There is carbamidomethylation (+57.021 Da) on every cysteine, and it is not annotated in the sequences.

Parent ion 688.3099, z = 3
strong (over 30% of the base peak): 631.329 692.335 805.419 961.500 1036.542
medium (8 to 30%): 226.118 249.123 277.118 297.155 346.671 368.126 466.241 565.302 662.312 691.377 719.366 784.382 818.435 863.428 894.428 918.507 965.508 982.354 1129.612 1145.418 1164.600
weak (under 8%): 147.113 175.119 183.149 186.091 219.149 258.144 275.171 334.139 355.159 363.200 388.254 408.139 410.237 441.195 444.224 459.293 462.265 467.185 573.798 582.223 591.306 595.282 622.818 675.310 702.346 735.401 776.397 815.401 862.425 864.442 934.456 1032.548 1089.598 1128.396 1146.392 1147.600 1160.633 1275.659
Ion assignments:
175.12 y1
346.67 y5(2+)
355.16 int. PEQ
368.13 b3
466.24 y3
582.22 b5
595.28 y4
675.31 y5-NH3
692.34 y5
805.42 y6
918.51 y7
982.35 b9
1128.40 b10-NH3
1145.42 b10
Suggested sequence: M(ox)GYVDNDGNYIIPEQYR
Confidence: high
Modified residues: oxidation on M1
Molecular formula: C90H131N23O31S
Theoretical neutral mass: 2061.9102 Da
Matched intensity: 33%
Source protein: Uncharacterized protein (PBR_1849, D8DUU6)
Measured neutral mass: 2061.908 Da
Likely also present: FEGYYEDAKPEFEALQK (3+, m/z 688.66): y1 147.11, y2 275.17, b2 277.12, b3 334.14, y3 388.25, y4 459.29, y6 735.40, y7 864.44, y8 961.50, y9 1089.60, y10 1160.63, y11 1275.66

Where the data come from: The sample originates from Segatella baroniae B14. Experimental condition: strain: B14; material: cells; medium: M2-B. Digestion of the proteins employed trypsin. Tandem mass spectra were obtained on Q Exactive HF by means of HCD fragmentation.